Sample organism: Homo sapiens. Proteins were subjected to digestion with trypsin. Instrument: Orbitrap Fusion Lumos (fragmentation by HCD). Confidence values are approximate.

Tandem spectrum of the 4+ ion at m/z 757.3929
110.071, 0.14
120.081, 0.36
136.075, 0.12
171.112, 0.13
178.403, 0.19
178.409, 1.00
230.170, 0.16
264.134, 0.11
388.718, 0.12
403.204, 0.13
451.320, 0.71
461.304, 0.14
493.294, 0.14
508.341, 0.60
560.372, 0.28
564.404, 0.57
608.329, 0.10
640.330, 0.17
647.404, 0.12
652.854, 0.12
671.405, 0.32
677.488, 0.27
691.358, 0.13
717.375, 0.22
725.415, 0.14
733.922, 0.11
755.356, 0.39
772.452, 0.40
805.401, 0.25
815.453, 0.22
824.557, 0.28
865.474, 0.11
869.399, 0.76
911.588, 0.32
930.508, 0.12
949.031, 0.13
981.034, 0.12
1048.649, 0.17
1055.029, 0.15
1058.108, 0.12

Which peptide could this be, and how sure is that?
(+304.21)-STM(+15.99)DNPTTTQYASLM(+15.99)HSFILK(+304.21)
Confidence in the match: 99%

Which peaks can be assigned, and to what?
110.071 (imm H) | 120.081 (imm F) | 136.075 (imm Y) | 451.320 (y1) | 493.294 (b2) | 564.404 (y2) | 640.330 (b3) | 677.488 (y3) | 691.358 (b4-CH4SO) | 725.415 (y10-NH3²⁺) | 733.922 (y10²⁺) | 755.356 (b4) | 805.401 (b5-CH4SO) | 815.453 (y11²⁺) | 824.557 (y4) | 869.399 (b5) | 911.588 (y5) | 1048.649 (y6)

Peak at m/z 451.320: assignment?
The peak at m/z 451.320 is y1: the last residue (K), charge 1+.